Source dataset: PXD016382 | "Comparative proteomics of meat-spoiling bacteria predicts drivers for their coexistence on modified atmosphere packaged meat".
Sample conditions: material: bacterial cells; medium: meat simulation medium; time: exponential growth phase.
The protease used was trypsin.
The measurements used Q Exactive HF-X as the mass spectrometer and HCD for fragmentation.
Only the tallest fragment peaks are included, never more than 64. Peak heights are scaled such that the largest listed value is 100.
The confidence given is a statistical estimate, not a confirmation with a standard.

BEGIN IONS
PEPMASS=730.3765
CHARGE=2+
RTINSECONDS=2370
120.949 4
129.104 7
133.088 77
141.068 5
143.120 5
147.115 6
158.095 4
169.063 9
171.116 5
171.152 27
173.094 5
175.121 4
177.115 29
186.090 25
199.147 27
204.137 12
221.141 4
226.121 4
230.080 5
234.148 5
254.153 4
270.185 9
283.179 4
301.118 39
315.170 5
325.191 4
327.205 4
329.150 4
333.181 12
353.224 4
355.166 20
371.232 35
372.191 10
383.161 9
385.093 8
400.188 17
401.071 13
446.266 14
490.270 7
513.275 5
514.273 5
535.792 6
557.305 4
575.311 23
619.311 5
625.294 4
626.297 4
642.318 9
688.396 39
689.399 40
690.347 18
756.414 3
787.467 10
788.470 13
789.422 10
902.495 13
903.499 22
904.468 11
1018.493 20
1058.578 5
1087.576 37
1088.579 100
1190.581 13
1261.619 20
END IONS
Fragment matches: y1 (175.121) | y4 (490.270) | y5 (619.311) | y6 (690.347) | y7 (789.422) | y9 (1018.493) | y11 (1190.581) | y12 (1261.619) | b2 (199.147) | b3 (270.185) | b4 (371.232) | y1-NH3 (158.095) | b4-H2O (353.224) | a2 (171.152) | int(AND) (301.118) | int(NDV) (329.150) | int(ANDV) (400.188)
Call: VVATANDVAESVER (very likely, 90%)
Bond coverage: 9 of 13